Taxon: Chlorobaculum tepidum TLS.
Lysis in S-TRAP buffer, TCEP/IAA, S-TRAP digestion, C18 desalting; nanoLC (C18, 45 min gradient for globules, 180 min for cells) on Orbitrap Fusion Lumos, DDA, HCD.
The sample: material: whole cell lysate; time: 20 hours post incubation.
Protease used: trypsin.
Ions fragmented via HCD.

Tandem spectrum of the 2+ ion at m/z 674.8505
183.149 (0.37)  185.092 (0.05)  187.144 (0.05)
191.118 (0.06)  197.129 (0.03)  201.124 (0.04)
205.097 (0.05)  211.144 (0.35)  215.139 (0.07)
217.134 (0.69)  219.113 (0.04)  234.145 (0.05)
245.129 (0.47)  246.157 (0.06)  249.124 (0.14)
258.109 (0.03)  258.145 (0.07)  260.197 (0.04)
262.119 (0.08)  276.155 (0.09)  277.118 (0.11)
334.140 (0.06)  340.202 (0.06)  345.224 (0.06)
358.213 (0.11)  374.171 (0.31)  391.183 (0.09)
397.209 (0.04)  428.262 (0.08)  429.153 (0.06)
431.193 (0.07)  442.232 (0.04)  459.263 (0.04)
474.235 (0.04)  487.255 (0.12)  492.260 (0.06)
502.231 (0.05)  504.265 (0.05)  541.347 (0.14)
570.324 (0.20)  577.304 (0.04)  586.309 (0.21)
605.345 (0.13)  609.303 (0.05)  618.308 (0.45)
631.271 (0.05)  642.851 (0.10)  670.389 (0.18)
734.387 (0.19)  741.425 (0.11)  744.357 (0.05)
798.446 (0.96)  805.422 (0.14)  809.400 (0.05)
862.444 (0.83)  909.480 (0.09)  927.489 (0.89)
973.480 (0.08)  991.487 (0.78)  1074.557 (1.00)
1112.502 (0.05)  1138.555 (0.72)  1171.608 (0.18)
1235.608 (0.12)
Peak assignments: 246.157 y2; 345.224 y3; 492.260 y4; 605.345 y5; 734.387 y6; 805.422 y7; 862.444 y8; 991.487 y9; 1138.555 y10; 1235.608 y11; 618.308 y11++; 211.144 b2; 358.213 b3; 487.255 b4; 744.357 b7; 428.262 y4-CH4SO; 541.347 y5-CH4SO; 670.389 y6-CH4SO; 741.425 y7-CH4SO; 798.446 y8-CH4SO; 927.489 y9-CH4SO; 973.480 y9-H2O; 1074.557 y10-CH4SO; 1171.608 y11-CH4SO; 586.309 y11-CH4SO++; 609.303 y11-H2O++; 340.202 b3-H2O; 183.149 a2; 459.263 a4; 642.851 precursor-CH4SO++; 258.109 int EGA; 334.140 int FEG; 374.171 int PFE; 431.193 int PFEG; 502.231 int PFEGA; 631.271 int PFEGAE
Top hit: LPFEGAEIM(ox)VAR (confidence 99%)
Mods: oxidation on M9
Elemental formula: C60H97N15O18S
Protein: Aminomethyltransferase (gcvT, Q8KBJ9)